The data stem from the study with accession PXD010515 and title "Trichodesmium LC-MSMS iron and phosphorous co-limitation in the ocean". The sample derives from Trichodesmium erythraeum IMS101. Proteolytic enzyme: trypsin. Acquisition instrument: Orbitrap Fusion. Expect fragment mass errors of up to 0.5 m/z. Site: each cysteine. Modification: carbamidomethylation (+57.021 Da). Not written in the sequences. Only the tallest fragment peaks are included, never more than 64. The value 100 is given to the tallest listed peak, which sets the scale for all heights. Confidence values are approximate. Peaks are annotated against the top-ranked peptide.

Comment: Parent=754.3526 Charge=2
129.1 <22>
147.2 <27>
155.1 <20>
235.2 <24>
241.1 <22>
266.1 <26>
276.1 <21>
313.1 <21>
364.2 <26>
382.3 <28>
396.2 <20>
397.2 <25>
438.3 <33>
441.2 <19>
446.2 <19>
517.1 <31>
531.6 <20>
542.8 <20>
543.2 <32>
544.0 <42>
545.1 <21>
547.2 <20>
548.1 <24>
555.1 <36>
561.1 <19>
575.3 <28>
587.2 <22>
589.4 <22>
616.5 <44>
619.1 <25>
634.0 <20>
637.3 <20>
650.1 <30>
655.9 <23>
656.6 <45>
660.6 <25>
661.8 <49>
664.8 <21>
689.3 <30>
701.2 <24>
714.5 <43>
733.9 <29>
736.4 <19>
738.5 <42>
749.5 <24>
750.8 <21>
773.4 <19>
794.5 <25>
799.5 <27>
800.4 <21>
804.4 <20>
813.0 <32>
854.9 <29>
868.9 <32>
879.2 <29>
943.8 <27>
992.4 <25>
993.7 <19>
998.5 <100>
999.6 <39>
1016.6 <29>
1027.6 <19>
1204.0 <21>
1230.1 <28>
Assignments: 147.2 = y1 +K, 438.3 = y4 +GYA, 773.4 = y7 +GYD, 998.5 = y9 +PQ, 382.3 = b3 +FPH, 129.1 = y1-H2O, 589.4 = b5-H2O, 364.2 = b3-H2O or y3-NH3, 999.6 = y9 iso1
Best match: FPHQPQGYDGYAK
Estimated probability: 0.90
Mods: none
Elemental formula: C70H94N18O20
Mass error: +1.0 ppm
Share of listed intensity explained: 18%
Source protein: Tetratricopeptide TPR_2 (Tery_0626, Q118K6)
Species: Trichodesmium erythraeum
Residues whose order the peaks leave open: F1-H3, P5-Q6, G7-D9, G10-A12